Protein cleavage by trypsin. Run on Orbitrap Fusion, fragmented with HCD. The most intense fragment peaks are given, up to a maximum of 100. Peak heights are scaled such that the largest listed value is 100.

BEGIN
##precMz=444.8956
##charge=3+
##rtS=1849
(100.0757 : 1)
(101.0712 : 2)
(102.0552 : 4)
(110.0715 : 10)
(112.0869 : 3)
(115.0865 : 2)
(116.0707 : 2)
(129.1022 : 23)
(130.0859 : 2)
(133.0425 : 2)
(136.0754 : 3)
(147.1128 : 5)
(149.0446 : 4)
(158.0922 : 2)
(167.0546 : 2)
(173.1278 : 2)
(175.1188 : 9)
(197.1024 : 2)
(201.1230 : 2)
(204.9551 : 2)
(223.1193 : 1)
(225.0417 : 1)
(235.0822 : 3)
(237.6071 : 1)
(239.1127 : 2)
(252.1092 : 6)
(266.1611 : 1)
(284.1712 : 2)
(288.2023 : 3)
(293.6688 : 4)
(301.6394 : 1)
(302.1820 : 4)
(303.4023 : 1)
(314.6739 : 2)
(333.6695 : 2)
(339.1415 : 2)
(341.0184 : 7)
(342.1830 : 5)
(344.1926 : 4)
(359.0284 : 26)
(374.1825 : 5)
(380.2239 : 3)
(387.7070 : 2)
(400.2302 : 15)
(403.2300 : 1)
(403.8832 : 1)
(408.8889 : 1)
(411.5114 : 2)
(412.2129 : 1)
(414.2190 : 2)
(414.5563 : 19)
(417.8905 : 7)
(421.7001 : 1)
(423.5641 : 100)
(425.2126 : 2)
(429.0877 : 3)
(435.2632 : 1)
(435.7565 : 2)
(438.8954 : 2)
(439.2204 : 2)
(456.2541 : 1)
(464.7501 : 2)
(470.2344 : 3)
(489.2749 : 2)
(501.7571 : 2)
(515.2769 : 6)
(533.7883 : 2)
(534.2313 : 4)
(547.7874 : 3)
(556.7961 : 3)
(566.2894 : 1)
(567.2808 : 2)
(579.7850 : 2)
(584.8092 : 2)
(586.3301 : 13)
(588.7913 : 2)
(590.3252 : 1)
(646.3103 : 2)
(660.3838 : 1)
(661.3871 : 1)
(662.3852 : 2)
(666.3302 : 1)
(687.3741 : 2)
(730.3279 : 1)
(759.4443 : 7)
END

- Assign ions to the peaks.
  175.1188 y(1) +R, 489.2749 y(4) +SVQ, 586.3301 y(5) +P, 293.6688 y(5)^2, 400.2302 y(7)^2 +GR, 464.7501 y(8)^2 +E, 515.2769 y(9)^2 +T, 534.2313 b(4), 374.1825 b(6)^2 +GR, 579.7850 b(10)^2, 158.0922 y(1)-NH3, 584.8092 y(10)-NH3^2, 470.2344 b(4)-CH4SO, 730.3279 b(6)-NH3, 423.5641 precursor-CH4SO^3, 438.8954 precursor-H2O^3, 439.2204 precursor-NH3^3, 101.0712 imm. Q, 102.0552 imm. E, 112.0869 imm. R-NH3

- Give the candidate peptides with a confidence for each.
  M[Oxidation]RTEGRPSVQR 0.99

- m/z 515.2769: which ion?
  The m/z 515.2769 peak is y(9)^2, meaning the last 9 residues (TEGRPSVQR), charge 2+.

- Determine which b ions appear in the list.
  b4, b6 and b10.

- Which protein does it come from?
  Angiomotin (AMOT, Q4VCS5), residues 141 to 151.

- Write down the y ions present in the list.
  y1, y4, y5, y7, y8 and y9.